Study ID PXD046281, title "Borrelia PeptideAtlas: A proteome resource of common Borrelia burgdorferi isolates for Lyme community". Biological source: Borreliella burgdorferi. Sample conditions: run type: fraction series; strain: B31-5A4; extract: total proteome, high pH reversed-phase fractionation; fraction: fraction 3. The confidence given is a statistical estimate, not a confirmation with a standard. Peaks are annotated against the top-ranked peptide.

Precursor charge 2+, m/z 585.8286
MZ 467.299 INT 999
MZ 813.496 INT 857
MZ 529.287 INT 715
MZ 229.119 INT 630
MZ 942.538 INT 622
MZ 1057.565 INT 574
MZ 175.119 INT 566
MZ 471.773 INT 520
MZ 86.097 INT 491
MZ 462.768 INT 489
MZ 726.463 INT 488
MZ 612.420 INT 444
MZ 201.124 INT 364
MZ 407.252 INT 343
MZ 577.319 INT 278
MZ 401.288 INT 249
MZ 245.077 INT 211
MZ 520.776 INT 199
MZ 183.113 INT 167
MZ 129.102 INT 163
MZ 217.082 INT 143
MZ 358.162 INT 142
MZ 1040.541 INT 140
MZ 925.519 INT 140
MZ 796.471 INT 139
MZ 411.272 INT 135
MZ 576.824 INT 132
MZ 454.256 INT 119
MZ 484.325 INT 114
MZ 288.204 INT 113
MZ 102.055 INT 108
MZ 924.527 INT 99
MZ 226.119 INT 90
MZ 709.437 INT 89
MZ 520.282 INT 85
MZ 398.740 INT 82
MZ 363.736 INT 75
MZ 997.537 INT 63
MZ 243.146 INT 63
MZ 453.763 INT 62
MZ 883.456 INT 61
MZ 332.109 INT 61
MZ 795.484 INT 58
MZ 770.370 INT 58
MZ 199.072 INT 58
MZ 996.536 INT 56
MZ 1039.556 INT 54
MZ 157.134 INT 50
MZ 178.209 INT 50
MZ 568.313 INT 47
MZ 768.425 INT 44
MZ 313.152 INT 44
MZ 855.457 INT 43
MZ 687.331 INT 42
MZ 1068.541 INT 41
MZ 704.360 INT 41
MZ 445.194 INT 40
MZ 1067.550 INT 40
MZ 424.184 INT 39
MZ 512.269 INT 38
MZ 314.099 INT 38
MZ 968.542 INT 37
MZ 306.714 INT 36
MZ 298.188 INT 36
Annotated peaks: none made
Proposed peptide: no peptide assigned
Observed mass: 1169.643 Da